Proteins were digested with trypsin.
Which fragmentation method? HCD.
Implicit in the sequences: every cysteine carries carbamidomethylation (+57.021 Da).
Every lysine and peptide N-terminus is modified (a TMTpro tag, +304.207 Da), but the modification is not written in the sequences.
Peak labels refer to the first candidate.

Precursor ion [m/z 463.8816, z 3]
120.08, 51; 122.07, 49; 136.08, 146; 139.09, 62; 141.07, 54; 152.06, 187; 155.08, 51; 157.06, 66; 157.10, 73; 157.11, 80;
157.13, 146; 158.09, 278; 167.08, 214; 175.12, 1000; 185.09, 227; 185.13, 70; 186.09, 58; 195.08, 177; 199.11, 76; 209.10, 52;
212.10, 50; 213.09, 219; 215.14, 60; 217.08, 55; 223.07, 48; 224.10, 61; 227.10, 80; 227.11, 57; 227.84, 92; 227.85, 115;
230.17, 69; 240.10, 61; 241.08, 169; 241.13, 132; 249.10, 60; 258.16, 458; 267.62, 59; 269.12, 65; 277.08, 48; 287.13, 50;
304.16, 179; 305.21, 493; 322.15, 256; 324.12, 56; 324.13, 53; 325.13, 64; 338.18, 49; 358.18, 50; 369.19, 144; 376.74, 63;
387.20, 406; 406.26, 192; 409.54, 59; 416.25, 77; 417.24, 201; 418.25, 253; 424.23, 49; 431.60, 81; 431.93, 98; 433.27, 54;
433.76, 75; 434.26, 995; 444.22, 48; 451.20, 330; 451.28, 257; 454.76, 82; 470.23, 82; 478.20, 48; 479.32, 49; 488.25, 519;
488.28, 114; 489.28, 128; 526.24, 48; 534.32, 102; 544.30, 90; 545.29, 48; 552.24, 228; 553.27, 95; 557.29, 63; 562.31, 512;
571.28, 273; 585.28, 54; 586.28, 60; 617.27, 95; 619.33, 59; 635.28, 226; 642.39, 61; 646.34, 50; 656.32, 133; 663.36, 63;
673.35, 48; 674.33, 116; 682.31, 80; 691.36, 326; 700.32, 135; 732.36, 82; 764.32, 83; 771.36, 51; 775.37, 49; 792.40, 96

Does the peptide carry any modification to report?
Yes. To report: oxidation on M4 and oxidation on M7.

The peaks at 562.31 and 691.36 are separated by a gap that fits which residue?
gap=129.05; residue=glutamate (E); residue mass=129.04

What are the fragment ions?
- 157.11: y1-H2O
- 158.09: y1-NH3
- 175.12: y1
- 258.16: y2-CH4SO
- 267.62: y4-H2O++
- 305.21: intact tag
- 322.15: y2
- 387.20: y3-CH4SO
- 406.26: a1
- 434.26: b1
- 451.20: y3
- 488.25: y4-CH4SO
- 534.32: a2
- 544.30: b2-H2O
- 545.29: b2-NH3
- 552.24: y4
- 562.31: b2
- 635.28: y5-CH4SO
- 663.36: a3
- 673.35: b3-H2O
- 674.33: b3-NH3
- 691.36: b3
- 764.32: y6-CH4SO

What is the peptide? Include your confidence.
{"EQEM(ox)TEM(ox)R": "99%"}